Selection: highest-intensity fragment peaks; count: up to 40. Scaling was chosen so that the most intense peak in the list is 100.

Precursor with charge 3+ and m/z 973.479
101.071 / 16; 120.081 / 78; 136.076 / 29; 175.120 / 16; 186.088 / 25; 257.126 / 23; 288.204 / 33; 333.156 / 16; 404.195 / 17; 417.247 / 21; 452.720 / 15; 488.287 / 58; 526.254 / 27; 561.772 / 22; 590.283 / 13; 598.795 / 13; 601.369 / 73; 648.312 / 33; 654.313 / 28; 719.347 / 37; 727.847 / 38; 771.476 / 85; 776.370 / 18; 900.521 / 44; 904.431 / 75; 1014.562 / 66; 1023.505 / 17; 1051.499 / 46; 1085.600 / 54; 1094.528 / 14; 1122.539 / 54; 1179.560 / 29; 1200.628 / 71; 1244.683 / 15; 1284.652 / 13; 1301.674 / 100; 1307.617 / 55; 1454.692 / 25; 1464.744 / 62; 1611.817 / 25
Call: GRFTGEAGQFAGQFYTDANEGIIAELR
ID confidence: very strong
Alternatives: none
Calculated mass: 2917.3995 Da
Intensity explained: 97%
Backbone bonds with an ion: 20 of 26
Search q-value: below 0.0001
From protein: Isoleucine--tRNA ligase (ileS, A0A1M6CHS0)
Position in protein: 352-378
Measured neutral mass: 2917.415 Da
Order taken from the database: G1-E6, G21-I22
Fragment assignments:
101.071: imm Q
120.081: imm F
136.076: imm Y
175.120: y1
186.088: internal GQ
257.126: internal AGQ
288.204: y2
333.156: internal GQF
404.195: internal AGQF
417.247: y3
452.720: b9 2+
488.287: y4
526.254: b10 2+
561.772: b11 2+
590.283: b12 2+
601.369: y5
648.312: b6
654.313: b13 2+
719.347: b7
727.847: b14 2+
771.476: y7
776.370: b8
900.521: y8
904.431: b9
1014.562: y9
1023.505: a10
1051.499: b10
1085.600: y10
1122.539: b11
1179.560: b12
1200.628: y11
1284.652: y12-NH3
1301.674: y12
1307.617: b13
1454.692: b14
1464.744: y13
1611.817: y14

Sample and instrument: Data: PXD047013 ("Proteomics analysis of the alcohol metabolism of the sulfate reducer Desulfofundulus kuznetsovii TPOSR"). organism=Desulfofundulus sp. TPOSR. Proteolysis: trypsin. Measured on Orbitrap Exploris 480 (HCD).